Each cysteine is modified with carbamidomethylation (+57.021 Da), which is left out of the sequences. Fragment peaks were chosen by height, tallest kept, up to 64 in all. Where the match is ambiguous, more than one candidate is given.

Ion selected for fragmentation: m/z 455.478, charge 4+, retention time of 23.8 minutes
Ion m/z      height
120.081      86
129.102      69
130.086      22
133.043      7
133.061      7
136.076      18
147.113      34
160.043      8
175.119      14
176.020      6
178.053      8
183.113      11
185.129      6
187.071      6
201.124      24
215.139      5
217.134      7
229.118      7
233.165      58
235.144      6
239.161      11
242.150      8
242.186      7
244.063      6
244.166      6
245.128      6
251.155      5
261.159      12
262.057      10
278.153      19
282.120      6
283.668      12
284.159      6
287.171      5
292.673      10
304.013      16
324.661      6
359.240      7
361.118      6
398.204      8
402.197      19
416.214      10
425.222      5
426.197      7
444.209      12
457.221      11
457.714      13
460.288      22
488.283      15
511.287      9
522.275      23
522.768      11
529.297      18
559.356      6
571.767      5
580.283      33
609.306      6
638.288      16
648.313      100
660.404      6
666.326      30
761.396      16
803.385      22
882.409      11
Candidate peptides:
* LKGETMDLQHGSPFMK | high, 99%
Mods: none
Molecular formula: C79H127N21O24S2
Monoisotopic mass: 1817.8804 Da
Explained intensity: 62%
Organism: Homo sapiens
Residues the ladder does not order: L1-K2, G3-T5, L8-Q9
Matched peaks: y6-H2O = 648.313, imm(F) = 120.081, y1-H2O = 129.102, y1 = 147.113, y10++ = 580.283, y6 = 666.326, internal-DL-CO = 201.124, y4 = 522.275, y7 = 803.385, y1-NH3 = 130.086, y7++ = 402.197, y2 = 278.153, b5 = 529.297, y8-NH3++ = 457.714, y9++ = 522.768, y8-H2O++ = 457.221, internal-KGET = 416.214, b5-H2O = 511.287, internal-LQ = 242.150, b2 = 242.186, internal-PF-CO = 217.134, internal-DL = 229.118, internal-GE = 187.071, y5 = 609.306, internal-PF = 245.128, y6-H2O++ = 324.661, internal-HGS = 282.120, y3 = 425.222, y10-NH3++ = 571.767

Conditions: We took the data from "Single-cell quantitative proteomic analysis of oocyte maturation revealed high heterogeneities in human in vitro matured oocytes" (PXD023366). Derived from Homo sapiens. Sample details: material: oocyte (single cell); time: germinal vesicle stage; treatment: none (immature). Proteolytic enzyme: trypsin. Data were collected with HCD fragmentation on Q Exactive HF.